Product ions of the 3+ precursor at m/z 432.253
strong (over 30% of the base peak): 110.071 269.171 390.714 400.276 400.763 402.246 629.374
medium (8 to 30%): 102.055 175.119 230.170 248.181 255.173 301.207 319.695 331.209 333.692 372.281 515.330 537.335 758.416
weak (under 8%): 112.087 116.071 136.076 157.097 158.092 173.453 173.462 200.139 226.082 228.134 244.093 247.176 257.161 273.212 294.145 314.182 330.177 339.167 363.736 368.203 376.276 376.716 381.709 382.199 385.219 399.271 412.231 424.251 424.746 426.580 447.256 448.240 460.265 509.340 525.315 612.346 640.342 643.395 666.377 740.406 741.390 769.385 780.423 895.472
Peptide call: (tmt)-AVHENLAGVR
Confidence: 0.99
Mods: a TMT 6/10/11-plex tag on the N-terminus
Theoretical neutral mass: 1293.7356 Da
Intensity explained: 79%
Bonds covered: 8 of 9
Fragment ions: 175.119 = y1 | 331.209 = y3 | 402.246 = y4 | 515.330 = y5 | 629.374 = y6 | 758.416 = y7 | 895.472 = y8 | 448.240 = y8++ | 301.207 = b1 | 400.276 = b2 | 537.335 = b3 | 269.171 = b3++ | 666.377 = b4 | 333.692 = b4++ | 780.423 = b5 | 390.714 = b5++ | 447.256 = b6++ | 158.092 = y1-NH3 | 257.161 = y2-NH3 | 314.182 = y3-NH3 | 385.219 = y4-NH3 | 612.346 = y6-NH3 | 740.406 = y7-H2O | 741.390 = y7-NH3 | 381.709 = b5-H2O++ | 382.199 = b5-NH3++ | 273.212 = a1 | 372.281 = a2 | 509.340 = a3 | 426.580 = prec-NH3+++ | 157.097 = int. GV | 200.139 = int. NL-CO | 226.082 = int. EN-H2O | 228.134 = int. NL | 244.093 = int. EN | 102.055 = imm. E | 110.071 = imm. H | 112.087 = imm. R-NH3 | 230.170 = tag ion

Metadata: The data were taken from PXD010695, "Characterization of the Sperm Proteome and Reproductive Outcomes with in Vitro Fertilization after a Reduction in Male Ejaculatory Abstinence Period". The sample was obtained from Homo sapiens. Conditions of this sample: material: sperm from semen; clinical group: normal. Proteins were proteolysed with trypsin. Instrument and fragmentation method: Orbitrap Fusion, HCD.